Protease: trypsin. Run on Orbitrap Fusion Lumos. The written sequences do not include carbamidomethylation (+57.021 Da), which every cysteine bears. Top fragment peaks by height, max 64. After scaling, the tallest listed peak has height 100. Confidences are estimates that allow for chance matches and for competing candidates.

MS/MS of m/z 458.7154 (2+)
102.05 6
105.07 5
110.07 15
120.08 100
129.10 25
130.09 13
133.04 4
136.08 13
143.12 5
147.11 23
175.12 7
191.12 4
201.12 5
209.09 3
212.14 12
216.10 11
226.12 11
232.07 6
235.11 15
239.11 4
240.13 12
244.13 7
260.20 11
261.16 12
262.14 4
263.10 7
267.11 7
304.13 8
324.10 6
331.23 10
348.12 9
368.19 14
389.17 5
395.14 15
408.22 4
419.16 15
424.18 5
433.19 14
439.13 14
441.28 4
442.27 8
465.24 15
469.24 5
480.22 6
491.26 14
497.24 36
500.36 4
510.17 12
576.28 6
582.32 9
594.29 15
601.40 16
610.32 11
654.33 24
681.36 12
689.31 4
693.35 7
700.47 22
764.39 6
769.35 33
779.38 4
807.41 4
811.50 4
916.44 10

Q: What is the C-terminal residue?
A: Lysine (K)

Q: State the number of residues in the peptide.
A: It contains 7 residues.

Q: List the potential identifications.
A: FDYCAIK, probability 99%

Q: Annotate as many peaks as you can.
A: 120.08 [imm F], 769.35 [y6], 129.10 [y1-H2O], 654.33 [y5], 147.11 [y1], 395.14 [int YCA], 235.11 [a2], 439.13 [int DYC], 491.26 [y4], 136.08 [imm Y], 130.09 [y1-NH3], 510.17 [int DYCA], 260.20 [y2], 331.23 [y3], 263.10 [b2], 133.04 [imm C(cam)]